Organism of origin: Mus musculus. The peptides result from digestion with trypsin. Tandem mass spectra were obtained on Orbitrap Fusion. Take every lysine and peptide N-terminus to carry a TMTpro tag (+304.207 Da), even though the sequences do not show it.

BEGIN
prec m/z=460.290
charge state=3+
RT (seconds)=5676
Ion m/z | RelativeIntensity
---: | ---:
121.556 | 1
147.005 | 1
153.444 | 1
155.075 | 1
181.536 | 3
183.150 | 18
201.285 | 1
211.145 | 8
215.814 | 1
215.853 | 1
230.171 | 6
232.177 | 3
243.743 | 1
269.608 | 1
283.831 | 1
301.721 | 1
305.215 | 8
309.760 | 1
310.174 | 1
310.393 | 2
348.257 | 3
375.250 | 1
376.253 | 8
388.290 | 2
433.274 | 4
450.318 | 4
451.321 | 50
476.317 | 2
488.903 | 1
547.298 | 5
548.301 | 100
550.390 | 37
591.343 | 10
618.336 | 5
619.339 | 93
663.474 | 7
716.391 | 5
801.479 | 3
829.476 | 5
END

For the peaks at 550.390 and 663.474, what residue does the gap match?
The peaks are 113.084 apart, matching leucine or isoleucine (L/I) with residue mass 113.084.

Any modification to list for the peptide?
No reportable modification.

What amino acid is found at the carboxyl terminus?
Lysine, K.

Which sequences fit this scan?
1) AGDAPLVK (99%)

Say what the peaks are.
183.15 is int(PL-28), 211.15 is int(PL), 305.22 is intact tag, 348.26 is a1, 376.25 is b1, 433.27 is b2, 451.32 is y1, 548.30 is b3, 550.39 is y2, 591.34 is a4, 619.34 is b4, 663.47 is y3, 716.39 is b5, 801.48 is a6, 829.48 is b6

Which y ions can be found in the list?
y1, y2 and y3.

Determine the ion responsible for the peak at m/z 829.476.
m/z 829.476 is b6: the first 6 residues (AGDAPL), charge 1+.

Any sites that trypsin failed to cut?
None.

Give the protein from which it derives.
Protocadherin 9 (Pcdh9, F8VPK8), residues 70 to 77.